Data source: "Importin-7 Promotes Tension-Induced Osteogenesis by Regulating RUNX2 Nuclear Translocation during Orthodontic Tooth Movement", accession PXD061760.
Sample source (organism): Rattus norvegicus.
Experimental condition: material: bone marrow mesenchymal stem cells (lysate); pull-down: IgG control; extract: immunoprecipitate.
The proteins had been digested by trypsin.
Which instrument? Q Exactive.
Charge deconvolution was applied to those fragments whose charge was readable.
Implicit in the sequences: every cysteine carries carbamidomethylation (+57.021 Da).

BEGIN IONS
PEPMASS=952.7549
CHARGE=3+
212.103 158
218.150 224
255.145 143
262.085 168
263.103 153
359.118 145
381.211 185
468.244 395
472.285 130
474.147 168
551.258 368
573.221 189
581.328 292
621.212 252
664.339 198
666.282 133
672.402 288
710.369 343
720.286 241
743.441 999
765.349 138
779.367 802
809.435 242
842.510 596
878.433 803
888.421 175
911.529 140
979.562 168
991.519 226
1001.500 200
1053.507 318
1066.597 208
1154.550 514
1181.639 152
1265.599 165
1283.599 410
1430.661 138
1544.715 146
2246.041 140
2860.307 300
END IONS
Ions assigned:
| m/z | ion |
|---|---|
| 218.150 | y(2)+ |
| 381.211 | y(3)+ |
| 468.244 | y(4)+ |
| 581.328 | y(5)+ |
| 710.369 | y(6)+ |
| 809.435 | y(7)+ |
| 1053.507 | y(9)+ |
| 1154.550 | y(10)+ |
| 1283.599 | y(11)+ |
| 1430.661 | y(12)+ |
| 1544.715 | y(13)+ |
| 263.103 | b(2)+ |
| 621.212 | b(5)+ |
| 720.286 | b(6)+ |
| 1265.599 | y(11)-H2O+ |
| 359.118 | DEN internal |
| 474.147 | DEND internal |
Rank 1: FDENDVITCFANFETDEVELSYAK (99%)
PTMs: only the fixed ones; Elemental formula: C126H182N28O46S; Monoisotopic mass: 2855.2484 Da; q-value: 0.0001; Protein match: Heterogeneous nuclear ribonucleoprotein U (Hnrnpu, Q6IMY8); Position in protein: 374-397